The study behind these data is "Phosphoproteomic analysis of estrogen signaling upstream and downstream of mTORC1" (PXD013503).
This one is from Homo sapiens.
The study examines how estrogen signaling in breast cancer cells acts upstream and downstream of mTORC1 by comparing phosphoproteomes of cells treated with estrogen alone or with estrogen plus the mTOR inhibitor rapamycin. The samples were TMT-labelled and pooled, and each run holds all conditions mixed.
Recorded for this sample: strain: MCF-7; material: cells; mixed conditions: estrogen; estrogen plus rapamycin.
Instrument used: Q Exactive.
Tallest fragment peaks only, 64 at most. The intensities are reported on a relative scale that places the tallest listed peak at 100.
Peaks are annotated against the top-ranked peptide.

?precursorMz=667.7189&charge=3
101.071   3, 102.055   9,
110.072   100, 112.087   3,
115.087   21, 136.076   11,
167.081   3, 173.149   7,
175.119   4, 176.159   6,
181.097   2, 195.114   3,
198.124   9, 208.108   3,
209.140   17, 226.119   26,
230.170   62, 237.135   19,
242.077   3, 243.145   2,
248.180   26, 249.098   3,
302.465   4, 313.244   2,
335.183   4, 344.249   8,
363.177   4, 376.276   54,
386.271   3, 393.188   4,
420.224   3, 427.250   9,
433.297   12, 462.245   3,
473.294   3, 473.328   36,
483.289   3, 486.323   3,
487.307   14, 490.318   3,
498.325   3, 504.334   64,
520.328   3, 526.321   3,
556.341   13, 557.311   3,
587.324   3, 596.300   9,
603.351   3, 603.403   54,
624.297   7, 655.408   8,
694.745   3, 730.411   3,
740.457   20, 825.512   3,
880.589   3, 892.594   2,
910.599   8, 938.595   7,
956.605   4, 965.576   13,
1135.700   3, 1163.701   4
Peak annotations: 101.071 Q immonium, 110.072 H immonium, 112.087 R-NH3 immonium, 198.124 internal PQ-CO, 209.140 internal HV-CO, 226.119 internal PQ, 230.170 whole tag, 237.135 internal HV, 363.177 internal PQH, 376.276 y1, 386.271 b1, 462.245 b6++, 473.294 b2, 483.289 y6++, 486.323 y2-H2O, 487.307 y2-NH3, 504.334 y2, 556.341 b3-H3PO4, 603.403 y3, 655.408 b4-H3PO4, 740.457 y4, 825.512 b6-H3PO4, 938.595 b7-H3PO4, 965.576 y6, 1163.701 b9-H3PO4
Call: [TMT6plex]-RST[Phospho]VLGLPQHVQK[TMT6plex] - fair, 75% or [TMT6plex]-RS[Phospho]TVLGLPQHVQK[TMT6plex] - speculative, 25%
Same sequence; the site is what is uncertain.
From protein: NHS-like protein 3 (NHSL3, Q9P206)
Precursor neutral mass: 2000.135 Da